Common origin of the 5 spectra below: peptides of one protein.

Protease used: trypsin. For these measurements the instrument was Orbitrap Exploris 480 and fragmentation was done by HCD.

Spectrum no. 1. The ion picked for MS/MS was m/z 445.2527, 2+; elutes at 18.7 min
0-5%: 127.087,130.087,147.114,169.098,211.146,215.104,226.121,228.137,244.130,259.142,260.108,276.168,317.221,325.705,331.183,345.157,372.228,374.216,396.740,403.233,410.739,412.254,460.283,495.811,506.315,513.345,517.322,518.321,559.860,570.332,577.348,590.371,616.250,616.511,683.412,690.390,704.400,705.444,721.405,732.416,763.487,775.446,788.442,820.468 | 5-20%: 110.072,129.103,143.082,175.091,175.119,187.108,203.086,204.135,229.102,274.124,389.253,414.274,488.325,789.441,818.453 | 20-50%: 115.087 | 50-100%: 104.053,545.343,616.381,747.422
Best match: AAMAGVLTR [high, 99%]
Identified fragments: 104.05 -> imm. M, 115.09 -> a2, 143.08 -> b2, 175.09 -> int AM-CO, 175.12 -> y1, 203.09 -> int AM, 228.14 -> int AGV, 259.14 -> y2-NH3, 260.11 -> int MAG, 274.12 -> b3, 276.17 -> y2, 345.16 -> b4, 372.23 -> y3-NH3, 374.22 -> y7^2+, 389.25 -> y3, 488.33 -> y4, 545.34 -> y5, 616.38 -> y6, 747.42 -> y7, 818.45 -> y8

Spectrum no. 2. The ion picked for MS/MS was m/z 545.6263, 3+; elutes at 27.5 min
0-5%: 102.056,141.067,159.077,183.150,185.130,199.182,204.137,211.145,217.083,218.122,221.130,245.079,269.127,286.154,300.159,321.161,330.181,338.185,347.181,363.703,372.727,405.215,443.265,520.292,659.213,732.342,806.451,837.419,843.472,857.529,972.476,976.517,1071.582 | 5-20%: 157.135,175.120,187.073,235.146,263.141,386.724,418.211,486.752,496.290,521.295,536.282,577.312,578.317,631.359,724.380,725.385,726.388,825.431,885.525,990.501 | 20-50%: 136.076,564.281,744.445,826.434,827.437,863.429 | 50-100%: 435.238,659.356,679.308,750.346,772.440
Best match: ERPIYLLADEPYR [high, 99%]
Identified fragments: 102.06 -> a1, 136.08 -> imm. Y, 157.14 -> int LA-CO, 159.08 -> int AD-CO, 175.12 -> y1, 183.15 -> int PI-CO, 185.13 -> int LA, 187.07 -> int AD, 211.15 -> int PI, 217.08 -> int DE-CO, 218.12 -> y3^2+, 245.08 -> int DE, 269.13 -> b2-NH3, 286.15 -> b2, 300.16 -> int LAD, 321.16 -> y2-NH3, 330.18 -> b5^2+, 338.19 -> y2, 386.72 -> b6^2+, 418.21 -> y3-NH3, 435.24 -> y3, 443.27 -> b7^2+, 496.29 -> b4, 564.28 -> y4, 631.36 -> a5, 659.36 -> b5, 679.31 -> y5, 732.34 -> y6-H2O, 744.45 -> a6, 750.35 -> y6, 772.44 -> b6, 857.53 -> a7, 863.43 -> y7, 885.53 -> b7, 976.52 -> y8, 1071.58 -> b9
Probably co-isolated: VYTFGPTFR (2+, m/z 544.29): 263.14 -> b2, 520.29 -> y4, 577.31 -> y5, 724.38 -> y6, 825.43 -> y7

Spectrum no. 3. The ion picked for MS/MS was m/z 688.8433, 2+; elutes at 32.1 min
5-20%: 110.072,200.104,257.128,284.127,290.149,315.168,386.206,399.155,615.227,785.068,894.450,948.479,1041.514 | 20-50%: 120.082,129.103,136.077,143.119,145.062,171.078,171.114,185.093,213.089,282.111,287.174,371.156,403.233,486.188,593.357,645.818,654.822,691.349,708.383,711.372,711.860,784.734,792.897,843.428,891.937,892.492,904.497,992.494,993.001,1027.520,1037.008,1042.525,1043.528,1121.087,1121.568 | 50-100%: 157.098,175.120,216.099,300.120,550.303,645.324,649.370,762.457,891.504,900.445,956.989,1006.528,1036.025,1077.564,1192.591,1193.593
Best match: SPDADELVFLDR [high, 99%]
Identified fragments: 120.08 -> imm. F, 157.10 -> a2, 175.12 -> y1, 185.09 -> b2, 213.09 -> int PD, 282.11 -> b3-H2O, 284.13 -> int PDA, 290.15 -> y2, 300.12 -> b3, 371.16 -> b4, 386.21 -> y3-NH3, 399.16 -> int PDAD, 403.23 -> y3, 486.19 -> b5, 550.30 -> y4, 615.23 -> b6, 645.32 -> y11^2+, 649.37 -> y5, 762.46 -> y6, 891.50 -> y7, 1006.53 -> y8, 1077.56 -> y9, 1192.59 -> y10, 1193.59 -> y10 isotope

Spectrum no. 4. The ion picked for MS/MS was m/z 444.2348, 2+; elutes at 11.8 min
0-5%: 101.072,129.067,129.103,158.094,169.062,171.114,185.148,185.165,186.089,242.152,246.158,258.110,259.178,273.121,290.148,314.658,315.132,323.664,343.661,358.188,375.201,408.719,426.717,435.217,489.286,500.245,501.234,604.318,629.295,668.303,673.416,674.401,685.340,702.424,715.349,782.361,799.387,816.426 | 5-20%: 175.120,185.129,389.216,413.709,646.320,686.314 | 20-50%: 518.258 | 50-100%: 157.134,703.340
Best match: ALGQEVDR [high, 99%]
Identified fragments: 101.07 -> imm. Q, 157.13 -> a2, 158.09 -> y1-NH3, 171.11 -> int LG, 175.12 -> y1, 185.13 -> b2, 186.09 -> int GQ, 242.15 -> b3, 258.11 -> int QE, 273.12 -> y2-NH3, 290.15 -> y2, 314.66 -> y5-H2O^2+, 315.13 -> int GQE, 323.66 -> y5^2+, 343.66 -> y6-NH3^2+, 389.22 -> y3, 408.72 -> y7^2+, 500.25 -> y4-H2O, 501.23 -> y4-NH3, 518.26 -> y4, 629.30 -> y5-NH3, 646.32 -> y5, 686.31 -> y6-NH3, 703.34 -> y6, 816.43 -> y7

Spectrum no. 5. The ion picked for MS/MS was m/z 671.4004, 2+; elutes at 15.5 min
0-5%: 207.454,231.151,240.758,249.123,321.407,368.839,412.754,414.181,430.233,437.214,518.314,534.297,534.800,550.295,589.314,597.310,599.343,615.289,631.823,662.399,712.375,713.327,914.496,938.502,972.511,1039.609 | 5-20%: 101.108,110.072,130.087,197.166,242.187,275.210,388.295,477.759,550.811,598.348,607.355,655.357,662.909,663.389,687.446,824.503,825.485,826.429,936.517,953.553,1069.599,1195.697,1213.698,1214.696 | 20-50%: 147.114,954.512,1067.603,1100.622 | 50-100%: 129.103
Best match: KIFEHGLELKK [high, 99%]
Identified fragments: 101.11 -> a1, 110.07 -> imm. H, 129.10 -> y1-H2O, 130.09 -> y1-NH3, 147.11 -> y1, 242.19 -> b2, 275.21 -> y2, 388.30 -> y3, 412.75 -> y7^2+, 414.18 -> int FEH, 437.21 -> int EHGL, 477.76 -> b8^2+, 534.30 -> b9^2+, 550.81 -> y9^2+, 598.35 -> b10^2+, 607.36 -> y10^2+, 655.36 -> b5, 662.40 -> precursor-H2O^2+, 687.45 -> y6, 712.38 -> b6, 824.50 -> y7, 936.52 -> y8-NH3, 953.55 -> y8, 954.51 -> b8, 1067.60 -> b9, 1100.62 -> y9, 1195.70 -> b10, 1213.70 -> y10, 1214.70 -> y10 isotope

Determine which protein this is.
Aminotransferase (C3Y92_04630, A0A4P6HJ19, Solidesulfovibrio carbinolicus).

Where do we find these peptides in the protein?
KIFEHGLELKK (20-30), ERPIYLLADEPYR (207-219), ALGQEVDR (297-304), AAMAGVLTR (312-320), SPDADELVFLDR (338-349).

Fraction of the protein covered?
53 of 393 amino acid residues (13%).